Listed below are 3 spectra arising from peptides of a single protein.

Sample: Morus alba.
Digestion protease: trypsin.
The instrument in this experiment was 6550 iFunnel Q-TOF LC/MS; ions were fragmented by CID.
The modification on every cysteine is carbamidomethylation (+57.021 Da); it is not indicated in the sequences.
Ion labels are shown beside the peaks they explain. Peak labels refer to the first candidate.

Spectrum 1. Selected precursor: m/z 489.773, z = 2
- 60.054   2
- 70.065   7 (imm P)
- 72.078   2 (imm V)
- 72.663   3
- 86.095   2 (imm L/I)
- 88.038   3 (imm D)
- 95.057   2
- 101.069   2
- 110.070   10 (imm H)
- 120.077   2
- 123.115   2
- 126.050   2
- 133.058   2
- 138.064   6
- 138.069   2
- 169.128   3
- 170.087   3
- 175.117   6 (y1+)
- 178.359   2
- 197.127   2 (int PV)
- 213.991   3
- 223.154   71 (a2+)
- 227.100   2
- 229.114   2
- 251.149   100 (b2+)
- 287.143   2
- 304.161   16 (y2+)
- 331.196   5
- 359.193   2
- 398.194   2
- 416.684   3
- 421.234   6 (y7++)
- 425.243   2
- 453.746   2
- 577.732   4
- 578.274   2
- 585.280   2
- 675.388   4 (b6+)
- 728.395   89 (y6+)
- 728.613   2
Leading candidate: HIPVIDER
Confidence: 85%

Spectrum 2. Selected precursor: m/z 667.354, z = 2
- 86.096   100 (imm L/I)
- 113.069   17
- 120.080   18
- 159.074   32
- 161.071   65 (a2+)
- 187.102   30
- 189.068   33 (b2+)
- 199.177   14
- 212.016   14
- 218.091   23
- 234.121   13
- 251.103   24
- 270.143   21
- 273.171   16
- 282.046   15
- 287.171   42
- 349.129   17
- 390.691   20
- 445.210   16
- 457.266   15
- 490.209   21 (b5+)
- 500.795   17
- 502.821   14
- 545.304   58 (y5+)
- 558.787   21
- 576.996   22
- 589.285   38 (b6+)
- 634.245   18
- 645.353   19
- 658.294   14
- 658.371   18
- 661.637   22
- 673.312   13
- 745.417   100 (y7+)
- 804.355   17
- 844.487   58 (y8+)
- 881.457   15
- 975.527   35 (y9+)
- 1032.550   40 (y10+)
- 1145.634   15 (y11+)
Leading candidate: GMIGMVSIGDVVR
Confidence: 99%

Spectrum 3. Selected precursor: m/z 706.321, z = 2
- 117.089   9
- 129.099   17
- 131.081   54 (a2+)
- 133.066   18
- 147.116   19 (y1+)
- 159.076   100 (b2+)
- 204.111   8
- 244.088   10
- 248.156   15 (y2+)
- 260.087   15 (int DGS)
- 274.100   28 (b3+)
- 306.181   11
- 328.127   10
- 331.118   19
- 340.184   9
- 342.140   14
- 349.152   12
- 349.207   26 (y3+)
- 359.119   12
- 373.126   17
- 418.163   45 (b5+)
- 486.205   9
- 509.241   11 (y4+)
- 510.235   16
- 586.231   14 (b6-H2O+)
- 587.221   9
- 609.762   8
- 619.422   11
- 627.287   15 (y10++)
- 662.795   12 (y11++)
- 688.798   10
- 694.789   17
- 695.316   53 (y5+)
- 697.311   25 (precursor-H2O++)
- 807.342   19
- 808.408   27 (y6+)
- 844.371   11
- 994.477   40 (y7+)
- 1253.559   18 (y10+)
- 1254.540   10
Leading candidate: SADGSWLWCTTK
Confidence: 99%

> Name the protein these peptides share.
CBS domain-containing protein CBSX3 (L484_022685, W9R5S5, Morus notabilis).

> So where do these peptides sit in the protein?
SADGSWLWCTTK (66-77), HIPVIDER (164-171), GMIGMVSIGDVVR (172-184).

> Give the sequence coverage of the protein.
33 of 474 amino acid residues (7%).